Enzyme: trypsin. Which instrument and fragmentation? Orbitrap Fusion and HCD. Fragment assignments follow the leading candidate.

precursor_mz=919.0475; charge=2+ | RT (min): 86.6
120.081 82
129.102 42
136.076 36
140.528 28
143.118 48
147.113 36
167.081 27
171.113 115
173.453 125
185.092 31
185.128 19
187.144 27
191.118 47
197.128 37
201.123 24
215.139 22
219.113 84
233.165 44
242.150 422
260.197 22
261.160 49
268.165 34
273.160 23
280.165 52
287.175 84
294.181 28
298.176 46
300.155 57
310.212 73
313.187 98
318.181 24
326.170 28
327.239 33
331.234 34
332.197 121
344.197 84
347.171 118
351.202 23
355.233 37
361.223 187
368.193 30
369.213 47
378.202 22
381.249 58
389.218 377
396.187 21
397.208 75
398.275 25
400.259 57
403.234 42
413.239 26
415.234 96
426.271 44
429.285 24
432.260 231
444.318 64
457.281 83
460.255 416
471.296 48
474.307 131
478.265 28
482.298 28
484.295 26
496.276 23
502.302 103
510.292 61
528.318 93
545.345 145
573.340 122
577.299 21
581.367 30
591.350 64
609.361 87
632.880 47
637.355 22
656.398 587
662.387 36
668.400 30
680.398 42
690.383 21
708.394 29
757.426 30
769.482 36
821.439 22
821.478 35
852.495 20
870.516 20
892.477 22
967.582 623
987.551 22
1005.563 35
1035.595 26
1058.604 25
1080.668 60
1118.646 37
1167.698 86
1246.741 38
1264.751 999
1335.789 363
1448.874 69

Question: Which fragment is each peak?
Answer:
y1 +K: 147.113
y2 +I: 260.197
y3 +A: 331.234
y4 +L: 444.318
y6 +PD: 656.398
y7 +I: 769.482
y9 +PT: 967.582
y9^2: 484.295
y10 +L: 1080.668
y11 +S: 1167.698
y12 +P: 1264.751
y12^2: 632.880
y13 +A: 1335.789
y13^2: 668.400
y14 +I: 1448.874
b2 +GI: 171.113
b3 +A: 242.150
b4 +F: 389.218
b5 +I: 502.302
b6 +A: 573.340
b8 +PS: 757.426
b9 +L: 870.516
y1-H2O: 129.102
y12-H2O: 1246.741
b9-H2O: 852.495
a2: 143.118
a4: 361.223
a5: 474.307
a6: 545.345
internal-PS-H2O: 167.081
internal-PS: 185.092
internal-IA: 185.128
internal-TI-CO: 187.144
internal-AF-CO: 191.118
internal-TI-H2O: 197.128
internal-SL: 201.123
internal-TI: 215.139
internal-AF: 219.113
internal-FI-CO: 233.165
internal-FI: 261.160
internal-PSL-H2O: 280.165
internal-PSL: 298.176
internal-DLA: 300.155
internal-IPD: 326.170
internal-IAF: 332.197
internal-IAPS: 369.213
internal-PDLA: 397.208
internal-AFIA: 403.234
internal-DLAI: 413.239
internal-PSLPT: 496.276
internal-PDLAI: 510.292
internal-PSLPTI: 609.361
internal-PTIPDL: 637.355
imm F: 120.081

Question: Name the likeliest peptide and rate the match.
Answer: {"GIAFIAPSLPTIPDLAIK": "99%"}

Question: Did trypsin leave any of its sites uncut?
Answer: No site was missed.

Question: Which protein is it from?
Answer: Esterase (SMUL_0076, A0AA86DWY2, Sulfurospirillum multivorans), residues 28 to 45.